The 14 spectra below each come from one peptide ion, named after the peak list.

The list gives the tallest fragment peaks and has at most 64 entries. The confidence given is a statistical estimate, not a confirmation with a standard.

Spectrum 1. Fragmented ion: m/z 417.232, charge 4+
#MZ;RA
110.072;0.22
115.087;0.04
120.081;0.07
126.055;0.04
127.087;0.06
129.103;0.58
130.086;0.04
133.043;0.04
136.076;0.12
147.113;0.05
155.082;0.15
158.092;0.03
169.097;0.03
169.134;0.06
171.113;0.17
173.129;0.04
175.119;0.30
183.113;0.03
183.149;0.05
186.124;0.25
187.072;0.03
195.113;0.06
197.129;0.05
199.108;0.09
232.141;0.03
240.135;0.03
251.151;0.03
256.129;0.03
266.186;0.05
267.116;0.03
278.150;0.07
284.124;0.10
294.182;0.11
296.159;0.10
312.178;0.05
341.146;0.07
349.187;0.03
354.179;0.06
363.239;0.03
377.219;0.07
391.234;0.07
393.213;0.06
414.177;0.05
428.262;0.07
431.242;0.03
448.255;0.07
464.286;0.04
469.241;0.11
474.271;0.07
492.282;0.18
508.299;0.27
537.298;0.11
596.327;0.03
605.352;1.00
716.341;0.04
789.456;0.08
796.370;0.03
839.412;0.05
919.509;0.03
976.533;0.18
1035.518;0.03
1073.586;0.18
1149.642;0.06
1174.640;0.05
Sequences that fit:
1) TPPPVTPGEGKPPVHR (high)
PTMs: none; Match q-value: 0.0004
Fragment ions: 175.119: y(1); 312.178: y(2); 508.299: y(4); 605.352: y(5); 919.509: y(8); 976.533: y(9); 1073.586: y(10); 537.298: y(10)^2+; 1174.640: y(11); 199.108: b(2); 296.159: b(3); 393.213: b(4); 492.282: b(5); 158.092: y(1)-NH3; 278.150: b(3)-H2O; 474.271: b(5)-H2O; 171.113: a(2); 464.286: a(5); 127.087: int PG-CO; 155.082: int PG; 169.134: int PV-CO; 186.124: int GK; 187.072: int GE; 195.113: int PP; 197.129: int PV; 256.129: int TPG; 284.124: int PGE; 294.182: int PPV; 341.146: int PGEG; 391.234: int PPPV; 431.242: int PPVH; 469.241: int PGEGK; 110.072: imm H

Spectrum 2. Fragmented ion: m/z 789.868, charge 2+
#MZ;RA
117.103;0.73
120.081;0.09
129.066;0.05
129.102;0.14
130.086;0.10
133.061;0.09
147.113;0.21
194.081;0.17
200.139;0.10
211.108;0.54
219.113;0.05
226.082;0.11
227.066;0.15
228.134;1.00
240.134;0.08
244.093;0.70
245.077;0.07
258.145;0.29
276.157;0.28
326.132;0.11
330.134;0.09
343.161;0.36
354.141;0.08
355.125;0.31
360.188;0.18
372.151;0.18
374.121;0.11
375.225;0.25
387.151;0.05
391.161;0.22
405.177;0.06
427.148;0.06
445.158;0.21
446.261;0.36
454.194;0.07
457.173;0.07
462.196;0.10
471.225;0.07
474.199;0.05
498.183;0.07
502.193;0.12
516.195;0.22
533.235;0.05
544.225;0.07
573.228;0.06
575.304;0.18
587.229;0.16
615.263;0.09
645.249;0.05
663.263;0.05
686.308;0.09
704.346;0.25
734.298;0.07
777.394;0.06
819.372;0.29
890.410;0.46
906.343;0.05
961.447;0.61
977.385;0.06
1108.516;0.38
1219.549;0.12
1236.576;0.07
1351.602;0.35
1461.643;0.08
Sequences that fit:
1) VQDQFAADEEAVEK (high)
PTMs: none; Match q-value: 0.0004
Fragment ions: 147.113: y(1); 276.157: y(2); 375.225: y(3); 446.261: y(4); 575.304: y(5); 704.346: y(6); 819.372: y(7); 890.410: y(8); 961.447: y(9); 1108.516: y(10); 1236.576: y(11); 1351.602: y(12); 228.134: b(2); 343.161: b(3); 471.225: b(4); 129.102: y(1)-H2O; 130.086: y(1)-NH3; 258.145: y(2)-H2O; 1219.549: y(11)-NH3; 1461.643: y(13)-H2O; 211.108: b(2)-NH3; 326.132: b(3)-NH3; 454.194: b(4)-NH3; 200.139: a(2); 219.113: int FA; 227.066: int DE-H2O; 244.093: int QD; 245.077: int DE; 372.151: int QDQ; 374.121: int DEE; 387.151: int AADE; 391.161: int DQF; 405.177: int FAAD; 445.158: int ADEE; 462.196: int DQFA; 120.081: imm F

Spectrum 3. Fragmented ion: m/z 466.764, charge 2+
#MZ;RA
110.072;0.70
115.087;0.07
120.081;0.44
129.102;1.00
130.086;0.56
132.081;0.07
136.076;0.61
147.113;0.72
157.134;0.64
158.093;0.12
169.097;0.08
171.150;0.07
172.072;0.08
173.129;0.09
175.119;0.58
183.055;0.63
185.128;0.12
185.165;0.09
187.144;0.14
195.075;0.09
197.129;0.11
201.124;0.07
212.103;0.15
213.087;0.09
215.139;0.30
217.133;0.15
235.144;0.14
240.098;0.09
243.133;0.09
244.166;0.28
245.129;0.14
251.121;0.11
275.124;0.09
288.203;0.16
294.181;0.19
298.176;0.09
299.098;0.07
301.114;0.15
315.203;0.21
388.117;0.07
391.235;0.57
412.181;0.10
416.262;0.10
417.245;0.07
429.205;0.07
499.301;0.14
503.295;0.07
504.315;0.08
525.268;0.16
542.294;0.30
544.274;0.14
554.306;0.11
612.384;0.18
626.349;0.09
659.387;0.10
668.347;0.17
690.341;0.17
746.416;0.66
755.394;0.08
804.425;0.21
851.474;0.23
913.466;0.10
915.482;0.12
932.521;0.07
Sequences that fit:
1) KGNELPFK (high)
PTMs: none; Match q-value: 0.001
Fragment ions: 147.113: y(1); 294.181: y(2); 391.235: y(3); 504.315: y(4); 804.425: y(7); 429.205: b(4); 542.294: b(5); 129.102: y(1)-H2O; 130.086: y(1)-NH3; 169.097: b(2)-NH3; 412.181: b(4)-NH3; 525.268: b(5)-NH3; 932.521: p; 301.114: int GNE; 120.081: imm F

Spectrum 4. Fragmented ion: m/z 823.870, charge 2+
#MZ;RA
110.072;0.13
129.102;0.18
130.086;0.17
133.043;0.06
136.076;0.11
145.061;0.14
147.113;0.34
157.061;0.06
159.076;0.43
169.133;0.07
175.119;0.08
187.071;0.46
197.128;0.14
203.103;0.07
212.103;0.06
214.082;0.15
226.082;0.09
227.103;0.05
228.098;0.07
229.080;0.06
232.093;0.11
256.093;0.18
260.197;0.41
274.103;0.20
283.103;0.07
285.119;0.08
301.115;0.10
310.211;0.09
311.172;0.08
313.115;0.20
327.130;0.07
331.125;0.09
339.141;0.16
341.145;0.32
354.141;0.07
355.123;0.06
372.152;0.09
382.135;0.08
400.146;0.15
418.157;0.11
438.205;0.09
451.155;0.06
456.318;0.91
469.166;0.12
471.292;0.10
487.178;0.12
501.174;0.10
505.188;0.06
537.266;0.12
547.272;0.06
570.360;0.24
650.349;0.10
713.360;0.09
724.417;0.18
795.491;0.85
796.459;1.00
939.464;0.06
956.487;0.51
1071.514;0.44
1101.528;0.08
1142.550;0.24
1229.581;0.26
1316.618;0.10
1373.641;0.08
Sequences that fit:
1) DASGSSADC(cam)PENPVLK (high)
PTMs: carbamidomethylation on C9; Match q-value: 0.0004; Taxon: Spodoptera frugiperda
Fragment ions: 147.113: y(1); 260.197: y(2); 456.318: y(4); 570.360: y(5); 796.459: y(7); 956.487: y(8); 1071.514: y(9); 1142.550: y(10); 1229.581: y(11); 1316.618: y(12); 1373.641: y(13); 187.071: b(2); 274.103: b(3); 331.125: b(4); 418.157: b(5); 505.188: b(6); 129.102: y(1)-H2O; 130.086: y(1)-NH3; 939.464: y(8)-NH3; 256.093: b(3)-H2O; 313.115: b(4)-H2O; 400.146: b(5)-H2O; 487.178: b(6)-H2O; 159.076: a(2); 145.061: int SG; 169.133: int PV-CO; 197.128: int PV; 212.103: int NP; 214.082: int SGS-H2O; 227.103: int PE; 232.093: int SGS; 310.211: int PVL; 311.172: int NPV; 341.145: int PEN; 501.174: int C(cam)PEN; 537.266: int PENPV; 650.349: int PENPVL; 133.043: imm C(cam)

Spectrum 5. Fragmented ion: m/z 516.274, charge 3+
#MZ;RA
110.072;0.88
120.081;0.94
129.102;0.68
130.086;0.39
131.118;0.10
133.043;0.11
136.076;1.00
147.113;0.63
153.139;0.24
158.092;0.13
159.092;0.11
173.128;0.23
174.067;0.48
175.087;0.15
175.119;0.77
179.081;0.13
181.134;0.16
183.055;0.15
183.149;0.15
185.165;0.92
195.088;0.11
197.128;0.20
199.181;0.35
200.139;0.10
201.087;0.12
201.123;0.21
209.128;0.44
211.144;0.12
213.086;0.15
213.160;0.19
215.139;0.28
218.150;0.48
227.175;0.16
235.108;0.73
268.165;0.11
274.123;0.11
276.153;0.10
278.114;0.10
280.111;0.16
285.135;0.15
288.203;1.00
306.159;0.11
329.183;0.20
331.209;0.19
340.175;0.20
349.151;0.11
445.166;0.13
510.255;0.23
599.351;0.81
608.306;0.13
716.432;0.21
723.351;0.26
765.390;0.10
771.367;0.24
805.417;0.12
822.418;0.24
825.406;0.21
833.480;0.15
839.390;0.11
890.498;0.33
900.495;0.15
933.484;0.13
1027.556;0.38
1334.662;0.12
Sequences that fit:
1) VLC(cam)FHGPLIYEAK (high)
PTMs: carbamidomethylation on C3; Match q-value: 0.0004
Fragment ions: 147.113: y(1); 218.150: y(2); 510.255: y(4); 833.480: y(7); 890.498: y(8); 1027.556: y(9); 1334.662: y(11); 213.160: b(2); 129.102: y(1)-H2O; 130.086: y(1)-NH3; 200.139: y(2)-H2O; 201.123: y(2)-NH3; 329.183: y(3)-H2O; 185.165: a(2); 268.165: int GPL; 445.166: int C(cam)FH; 110.072: imm H; 120.081: imm F; 133.043: imm C(cam); 136.076: imm Y

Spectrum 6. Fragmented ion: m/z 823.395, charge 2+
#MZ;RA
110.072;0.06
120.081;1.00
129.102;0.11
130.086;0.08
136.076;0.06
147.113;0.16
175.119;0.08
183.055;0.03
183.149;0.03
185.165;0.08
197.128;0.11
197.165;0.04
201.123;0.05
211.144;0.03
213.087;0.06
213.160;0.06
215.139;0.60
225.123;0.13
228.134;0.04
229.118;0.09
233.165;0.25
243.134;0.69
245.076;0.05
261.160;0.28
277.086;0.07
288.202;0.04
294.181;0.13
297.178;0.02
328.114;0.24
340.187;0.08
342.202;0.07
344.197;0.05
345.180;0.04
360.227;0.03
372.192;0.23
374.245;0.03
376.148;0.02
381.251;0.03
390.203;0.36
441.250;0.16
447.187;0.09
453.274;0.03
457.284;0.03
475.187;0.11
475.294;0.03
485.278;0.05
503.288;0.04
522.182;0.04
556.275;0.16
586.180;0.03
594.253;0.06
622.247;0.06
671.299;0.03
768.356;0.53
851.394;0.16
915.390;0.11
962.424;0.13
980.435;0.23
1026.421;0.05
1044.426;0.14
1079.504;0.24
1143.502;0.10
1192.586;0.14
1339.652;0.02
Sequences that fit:
1) ELFLVEM(ox)PDDFFK (high)
PTMs: oxidation on M7; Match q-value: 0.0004
Fragment ions: 147.113: y(1); 294.181: y(2); 441.250: y(3); 556.275: y(4); 671.299: y(5); 768.356: y(6); 915.390: y(7); 1044.426: y(8); 1143.502: y(9); 243.134: b(2); 390.203: b(3); 503.288: b(4); 129.102: y(1)-H2O; 130.086: y(1)-NH3; 851.394: y(7)-CH4SO; 980.435: y(8)-CH4SO; 1026.421: y(8)-H2O; 1079.504: y(9)-CH4SO; 1192.586: y(10)-CH4SO; 1339.652: y(11)-CH4SO; 225.123: b(2)-H2O; 372.192: b(3)-H2O; 485.278: b(4)-H2O; 215.139: a(2); 475.294: a(4); 185.165: int LV-CO; 201.123: int VE-CO; 213.087: int PD; 213.160: int LV; 229.118: int VE; 233.165: int LF-CO; 261.160: int LF; 277.086: int EM(ox); 328.114: int PDD; 342.202: int LVE; 360.227: int FLV; 374.245: int LFL; 622.247: int PDDFF; 120.081: imm F

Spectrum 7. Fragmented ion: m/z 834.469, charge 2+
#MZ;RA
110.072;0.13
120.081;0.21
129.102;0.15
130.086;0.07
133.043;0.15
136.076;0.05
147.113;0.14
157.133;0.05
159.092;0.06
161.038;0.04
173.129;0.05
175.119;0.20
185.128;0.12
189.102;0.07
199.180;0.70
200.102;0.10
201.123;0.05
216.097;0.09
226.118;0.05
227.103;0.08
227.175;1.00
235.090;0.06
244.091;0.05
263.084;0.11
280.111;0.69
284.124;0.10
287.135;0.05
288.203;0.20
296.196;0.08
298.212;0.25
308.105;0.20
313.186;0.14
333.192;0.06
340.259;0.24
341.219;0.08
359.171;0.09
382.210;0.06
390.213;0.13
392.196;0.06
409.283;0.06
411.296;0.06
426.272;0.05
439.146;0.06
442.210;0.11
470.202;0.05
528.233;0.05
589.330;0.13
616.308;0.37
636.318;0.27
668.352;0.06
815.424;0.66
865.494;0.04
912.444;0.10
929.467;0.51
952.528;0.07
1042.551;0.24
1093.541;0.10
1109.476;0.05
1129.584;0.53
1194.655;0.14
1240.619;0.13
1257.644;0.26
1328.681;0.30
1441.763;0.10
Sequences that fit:
1) LLLAQSINPETAELR (high)
PTMs: none; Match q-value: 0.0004
Fragment ions: 175.119: y(1); 288.203: y(2); 589.330: y(5); 815.424: y(7); 929.467: y(8); 1042.551: y(9); 1129.584: y(10); 1257.644: y(11); 1328.681: y(12); 1441.763: y(13); 227.175: b(2); 340.259: b(3); 411.296: b(4); 912.444: y(8)-NH3; 1240.619: y(11)-NH3; 199.180: a(2); 157.133: int LA-CO; 173.129: int SI-CO; 185.128: int LA; 200.102: int AQ; 201.123: int SI; 216.097: int QS; 227.103: int PE; 287.135: int AQS; 298.212: int LLA; 313.186: int LAQ; 426.272: int LLAQ; 528.233: int PETAE

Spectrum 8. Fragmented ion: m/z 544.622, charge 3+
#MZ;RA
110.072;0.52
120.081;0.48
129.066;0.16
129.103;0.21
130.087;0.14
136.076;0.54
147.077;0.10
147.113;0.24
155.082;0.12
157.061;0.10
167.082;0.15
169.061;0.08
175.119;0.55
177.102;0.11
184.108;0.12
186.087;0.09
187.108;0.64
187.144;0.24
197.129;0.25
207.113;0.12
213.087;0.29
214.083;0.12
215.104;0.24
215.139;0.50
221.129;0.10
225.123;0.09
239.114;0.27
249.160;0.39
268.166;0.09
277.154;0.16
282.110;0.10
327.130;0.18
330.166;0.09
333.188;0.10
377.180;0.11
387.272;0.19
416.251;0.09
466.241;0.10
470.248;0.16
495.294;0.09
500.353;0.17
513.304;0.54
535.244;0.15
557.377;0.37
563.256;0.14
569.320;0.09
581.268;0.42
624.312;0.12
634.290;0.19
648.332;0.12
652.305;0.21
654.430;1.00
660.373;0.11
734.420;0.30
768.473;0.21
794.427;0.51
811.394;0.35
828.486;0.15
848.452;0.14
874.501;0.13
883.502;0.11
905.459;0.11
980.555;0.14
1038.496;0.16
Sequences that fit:
1) HTINDAPDNPGIIVR (high)
PTMs: none; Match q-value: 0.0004
Fragment ions: 175.119: y(1); 387.272: y(3); 500.353: y(4); 557.377: y(5); 654.430: y(6); 768.473: y(7); 883.502: y(8); 980.555: y(9); 239.114: b(2); 466.241: b(4); 581.268: b(5); 652.305: b(6); 563.256: b(5)-H2O; 634.290: b(6)-H2O; 624.312: a(6); 268.166: int PGI; 327.130: int PDN; 110.072: imm H

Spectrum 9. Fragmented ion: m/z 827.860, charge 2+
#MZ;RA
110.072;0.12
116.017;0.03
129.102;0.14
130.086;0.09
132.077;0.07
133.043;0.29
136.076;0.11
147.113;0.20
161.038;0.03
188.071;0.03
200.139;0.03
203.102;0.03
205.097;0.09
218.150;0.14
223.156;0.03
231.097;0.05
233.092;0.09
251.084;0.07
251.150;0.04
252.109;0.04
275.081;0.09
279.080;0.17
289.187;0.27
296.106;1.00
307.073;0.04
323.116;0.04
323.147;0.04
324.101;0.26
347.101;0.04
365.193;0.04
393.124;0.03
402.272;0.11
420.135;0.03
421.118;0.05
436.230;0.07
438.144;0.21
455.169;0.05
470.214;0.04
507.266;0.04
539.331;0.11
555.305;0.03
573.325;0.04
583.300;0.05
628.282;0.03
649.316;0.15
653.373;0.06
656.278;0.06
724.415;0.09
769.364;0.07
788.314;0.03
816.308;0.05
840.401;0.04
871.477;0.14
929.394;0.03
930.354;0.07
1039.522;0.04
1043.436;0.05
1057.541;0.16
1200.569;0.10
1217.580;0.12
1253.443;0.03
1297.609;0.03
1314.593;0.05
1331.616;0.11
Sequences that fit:
1) C(cam)YNC(cam)GEFANHIAAK (high)
PTMs: carbamidomethylation on C1 and carbamidomethylation on C4; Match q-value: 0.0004
Fragment ions: 147.113: y(1); 218.150: y(2); 289.187: y(3); 402.272: y(4); 539.331: y(5); 653.373: y(6); 724.415: y(7); 871.477: y(8); 1057.541: y(10); 1217.580: y(11); 1331.616: y(12); 324.101: b(2); 438.144: b(3); 1253.443: b(10); 129.102: y(1)-H2O; 130.086: y(1)-NH3; 200.139: y(2)-H2O; 1039.522: y(10)-H2O; 1314.593: y(12)-NH3; 420.135: b(3)-H2O; 421.118: b(3)-NH3; 133.043: a(1); 296.106: a(2); 223.156: int HI-CO; 251.150: int HI; 252.109: int NH; 275.081: int NC(cam); 323.147: int ANH; 347.101: int C(cam)GE; 365.193: int NHI; 436.230: int ANHI; 470.214: int FANH; 110.072: imm H; 136.076: imm Y

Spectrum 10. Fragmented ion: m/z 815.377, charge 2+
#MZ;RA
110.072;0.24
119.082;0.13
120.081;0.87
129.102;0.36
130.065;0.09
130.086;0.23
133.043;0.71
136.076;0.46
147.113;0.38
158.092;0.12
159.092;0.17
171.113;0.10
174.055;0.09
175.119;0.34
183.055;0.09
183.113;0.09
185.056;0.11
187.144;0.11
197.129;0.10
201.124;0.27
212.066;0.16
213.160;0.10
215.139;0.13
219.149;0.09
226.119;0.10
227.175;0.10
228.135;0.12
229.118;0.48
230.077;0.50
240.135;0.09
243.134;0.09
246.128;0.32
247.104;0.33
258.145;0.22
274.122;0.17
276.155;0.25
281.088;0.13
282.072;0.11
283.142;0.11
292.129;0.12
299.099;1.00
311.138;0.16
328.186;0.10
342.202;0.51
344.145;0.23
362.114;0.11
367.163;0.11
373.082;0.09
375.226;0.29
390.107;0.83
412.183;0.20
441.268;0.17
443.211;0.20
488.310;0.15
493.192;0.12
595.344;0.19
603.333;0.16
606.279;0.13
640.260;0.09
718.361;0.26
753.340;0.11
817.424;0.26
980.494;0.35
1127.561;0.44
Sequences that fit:
1) DNC(cam)IFYVDDLVEK (high)
PTMs: carbamidomethylation on C3; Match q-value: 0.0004
Fragment ions: 147.113: y(1); 276.155: y(2); 375.226: y(3); 488.310: y(4); 603.333: y(5); 718.361: y(6); 817.424: y(7); 980.494: y(8); 1127.561: y(9); 230.077: b(2); 390.107: b(3); 129.102: y(1)-H2O; 130.086: y(1)-NH3; 258.145: y(2)-H2O; 212.066: b(2)-H2O; 373.082: b(3)-NH3; 362.114: a(3); 328.186: int DLV; 342.202: int LVE; 344.145: int DDL; 443.211: int VDDL; 493.192: int YVDD; 120.081: imm F; 133.043: imm C(cam); 136.076: imm Y

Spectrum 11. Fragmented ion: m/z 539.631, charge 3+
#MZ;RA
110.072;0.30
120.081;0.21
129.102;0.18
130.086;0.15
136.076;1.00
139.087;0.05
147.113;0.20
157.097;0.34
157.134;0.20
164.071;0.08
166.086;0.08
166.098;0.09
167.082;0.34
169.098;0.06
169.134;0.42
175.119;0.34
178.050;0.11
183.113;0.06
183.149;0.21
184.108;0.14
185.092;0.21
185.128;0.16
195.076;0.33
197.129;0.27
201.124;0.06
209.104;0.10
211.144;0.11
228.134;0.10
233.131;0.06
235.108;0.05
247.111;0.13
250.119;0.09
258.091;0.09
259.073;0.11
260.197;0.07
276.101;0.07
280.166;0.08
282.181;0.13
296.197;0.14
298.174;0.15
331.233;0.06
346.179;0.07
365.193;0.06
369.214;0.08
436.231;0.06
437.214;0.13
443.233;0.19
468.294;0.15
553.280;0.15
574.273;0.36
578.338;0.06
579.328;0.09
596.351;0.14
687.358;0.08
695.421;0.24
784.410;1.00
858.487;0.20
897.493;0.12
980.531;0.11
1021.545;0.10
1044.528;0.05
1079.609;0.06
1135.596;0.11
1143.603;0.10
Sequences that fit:
1) SPLALNYYVQHALK (high)
PTMs: none; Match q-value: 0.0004
Fragment ions: 147.113: y(1); 260.197: y(2); 331.233: y(3); 468.294: y(4); 695.421: y(6); 858.487: y(7); 1135.596: y(9); 185.092: b(2); 298.174: b(3); 369.214: b(4); 596.351: b(6); 1021.545: b(9); 129.102: y(1)-H2O; 130.086: y(1)-NH3; 579.328: y(5)-NH3; 167.082: b(2)-H2O; 280.166: b(3)-H2O; 578.338: b(6)-H2O; 157.097: a(2); 282.181: int PLA; 365.193: int VQH; 436.231: int VQHA; 110.072: imm H; 136.076: imm Y

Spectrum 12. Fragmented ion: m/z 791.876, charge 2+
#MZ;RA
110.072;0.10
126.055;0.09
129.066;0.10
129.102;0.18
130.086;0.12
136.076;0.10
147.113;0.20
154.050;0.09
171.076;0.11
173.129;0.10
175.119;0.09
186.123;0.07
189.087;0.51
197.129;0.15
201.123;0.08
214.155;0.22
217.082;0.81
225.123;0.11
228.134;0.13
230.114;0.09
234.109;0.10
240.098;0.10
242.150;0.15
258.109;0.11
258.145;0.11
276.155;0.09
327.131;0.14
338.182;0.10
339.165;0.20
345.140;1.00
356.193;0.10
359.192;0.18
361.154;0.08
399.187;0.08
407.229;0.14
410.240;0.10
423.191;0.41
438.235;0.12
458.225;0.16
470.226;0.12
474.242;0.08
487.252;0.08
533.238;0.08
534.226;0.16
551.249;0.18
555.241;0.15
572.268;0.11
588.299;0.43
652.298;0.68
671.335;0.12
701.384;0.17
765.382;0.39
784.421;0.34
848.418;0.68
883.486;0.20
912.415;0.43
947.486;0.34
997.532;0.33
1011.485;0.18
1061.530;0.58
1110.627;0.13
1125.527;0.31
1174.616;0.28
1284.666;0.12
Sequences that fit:
1) SEQLNVM(ox)ITQM(ox)EK (high)
PTMs: oxidation on M7 and oxidation on M11; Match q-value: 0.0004
Fragment ions: 147.113: y(1); 276.155: y(2); 423.191: y(3); 551.249: y(4); 652.298: y(5); 765.382: y(6); 912.415: y(7); 1011.485: y(8); 1125.527: y(9); 217.082: b(2); 345.140: b(3); 458.225: b(4); 572.268: b(5); 671.335: b(6); 129.102: y(1)-H2O; 130.086: y(1)-NH3; 258.145: y(2)-H2O; 359.192: y(3)-CH4SO; 487.252: y(4)-CH4SO; 533.238: y(4)-H2O; 534.226: y(4)-NH3; 588.299: y(5)-CH4SO; 701.384: y(6)-CH4SO; 848.418: y(7)-CH4SO; 947.486: y(8)-CH4SO; 1061.530: y(9)-CH4SO; 1174.616: y(10)-CH4SO; 327.131: b(3)-H2O; 555.241: b(5)-NH3; 189.087: a(2); 214.155: int QL-CO; 228.134: int LN; 230.114: int TQ; 240.098: int EQ-H2O; 242.150: int QL; 258.109: int EQ; 356.193: int QLN; 361.154: int NVM(ox)

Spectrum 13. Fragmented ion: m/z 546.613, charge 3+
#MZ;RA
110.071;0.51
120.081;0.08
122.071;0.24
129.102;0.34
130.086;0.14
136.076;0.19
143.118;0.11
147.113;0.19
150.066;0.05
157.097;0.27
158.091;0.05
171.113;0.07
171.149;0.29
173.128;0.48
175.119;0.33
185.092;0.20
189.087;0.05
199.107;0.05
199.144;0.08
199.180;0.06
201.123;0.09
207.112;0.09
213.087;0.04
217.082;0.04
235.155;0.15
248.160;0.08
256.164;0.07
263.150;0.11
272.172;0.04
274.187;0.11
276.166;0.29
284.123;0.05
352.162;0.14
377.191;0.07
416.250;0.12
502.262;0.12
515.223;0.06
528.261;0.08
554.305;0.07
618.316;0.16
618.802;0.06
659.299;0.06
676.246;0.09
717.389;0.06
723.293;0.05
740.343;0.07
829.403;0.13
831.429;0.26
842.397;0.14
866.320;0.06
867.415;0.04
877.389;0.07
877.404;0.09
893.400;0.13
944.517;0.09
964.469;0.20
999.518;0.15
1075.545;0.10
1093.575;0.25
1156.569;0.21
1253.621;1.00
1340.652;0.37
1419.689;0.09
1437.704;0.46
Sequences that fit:
1) SIPSPTGRPNEPETR (high)
PTMs: none; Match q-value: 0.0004
Fragment ions: 175.119: y(1); 276.166: y(2); 502.262: y(4); 842.397: y(7); 528.261: y(9)^2+; 1156.569: y(10); 1253.621: y(11); 1340.652: y(12); 1437.704: y(13); 201.123: b(2); 158.091: y(1)-NH3; 618.802: y(11)-NH3^2+; 1419.689: y(13)-H2O; 173.128: a(2)

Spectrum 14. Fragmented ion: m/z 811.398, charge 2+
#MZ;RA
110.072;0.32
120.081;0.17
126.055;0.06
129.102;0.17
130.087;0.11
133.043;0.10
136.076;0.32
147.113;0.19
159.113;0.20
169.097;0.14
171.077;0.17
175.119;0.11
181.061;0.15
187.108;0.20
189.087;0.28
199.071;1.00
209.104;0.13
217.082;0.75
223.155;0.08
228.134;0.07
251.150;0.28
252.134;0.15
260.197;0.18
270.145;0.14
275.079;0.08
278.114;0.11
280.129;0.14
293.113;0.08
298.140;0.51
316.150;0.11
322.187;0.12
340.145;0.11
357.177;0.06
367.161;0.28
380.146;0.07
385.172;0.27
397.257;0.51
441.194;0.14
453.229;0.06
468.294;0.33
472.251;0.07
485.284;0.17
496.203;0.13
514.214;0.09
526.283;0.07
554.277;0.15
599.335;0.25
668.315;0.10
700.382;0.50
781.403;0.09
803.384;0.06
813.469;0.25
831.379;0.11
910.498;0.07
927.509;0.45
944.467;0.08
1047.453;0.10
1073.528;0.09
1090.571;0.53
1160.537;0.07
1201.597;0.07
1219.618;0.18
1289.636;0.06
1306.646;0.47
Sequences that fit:
1) ESVSEYNLTMAHLK (high)
PTMs: none; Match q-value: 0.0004
Fragment ions: 147.113: y(1); 260.197: y(2); 397.257: y(3); 468.294: y(4); 599.335: y(5); 700.382: y(6); 813.469: y(7); 927.509: y(8); 1090.571: y(9); 1219.618: y(10); 1306.646: y(11); 217.082: b(2); 316.150: b(3); 129.102: y(1)-H2O; 130.087: y(1)-NH3; 1201.597: y(10)-H2O; 199.071: b(2)-H2O; 298.140: b(3)-H2O; 385.172: b(4)-H2O; 514.214: b(5)-H2O; 189.087: a(2); 159.113: int SV-CO; 169.097: int SV-H2O; 187.108: int SV; 209.104: int AH; 223.155: int HL-CO; 228.134: int NL; 251.150: int HL; 278.114: int YN; 293.113: int EY; 322.187: int AHL; 340.145: int MAH; 380.146: int SEY; 441.194: int TMAH; 453.229: int MAHL; 110.072: imm H; 136.076: imm Y

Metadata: The study's record names Spodoptera frugiperda and Trichoplusia ni. Digestion of the proteins employed trypsin. Fragments with a clear isotope pattern were recalculated as singly charged ions.